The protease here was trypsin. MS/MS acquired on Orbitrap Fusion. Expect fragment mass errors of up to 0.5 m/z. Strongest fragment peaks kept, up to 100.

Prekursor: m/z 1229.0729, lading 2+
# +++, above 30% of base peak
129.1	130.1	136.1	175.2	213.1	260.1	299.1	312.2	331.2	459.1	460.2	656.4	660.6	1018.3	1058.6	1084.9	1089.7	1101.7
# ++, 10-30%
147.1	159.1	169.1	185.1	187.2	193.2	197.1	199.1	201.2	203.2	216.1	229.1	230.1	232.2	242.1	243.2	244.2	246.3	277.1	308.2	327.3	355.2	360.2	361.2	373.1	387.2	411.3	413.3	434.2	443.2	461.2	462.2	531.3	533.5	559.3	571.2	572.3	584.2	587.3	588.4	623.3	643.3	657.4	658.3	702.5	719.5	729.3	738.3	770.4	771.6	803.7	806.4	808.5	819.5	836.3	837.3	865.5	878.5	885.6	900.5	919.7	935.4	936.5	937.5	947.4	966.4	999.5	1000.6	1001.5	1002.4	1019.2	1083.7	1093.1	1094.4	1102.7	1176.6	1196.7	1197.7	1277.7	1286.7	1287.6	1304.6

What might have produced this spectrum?
MQAMVASTDAFGASSNIDTVPTSR
Reliability: high
Not ruled out: n/a

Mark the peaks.
m/z 175.2: y1
m/z 460.2: y4
m/z 559.3: y5
m/z 1002.4: y9
m/z 1089.7: y10
m/z 1176.6: y11
m/z 1304.6: y13
m/z 819.5: y16 2+
m/z 260.1: b2
m/z 331.2: b3
m/z 462.2: b4
m/z 719.5: b7
m/z 935.4: b9
m/z 244.2: y2-H2O
m/z 643.3: y6-NH3
m/z 1286.7: y13-H2O
m/z 242.1: b2-H2O
m/z 232.2: a2
m/z 434.2: a4
m/z 461.2: y4 isotope

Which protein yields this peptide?
EthD domain-containing protein (MSMEI_3487, I7FEQ8), residues 205 to 228.

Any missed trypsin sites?
None were missed.

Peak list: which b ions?
b2, b3, b4, b7 and b9.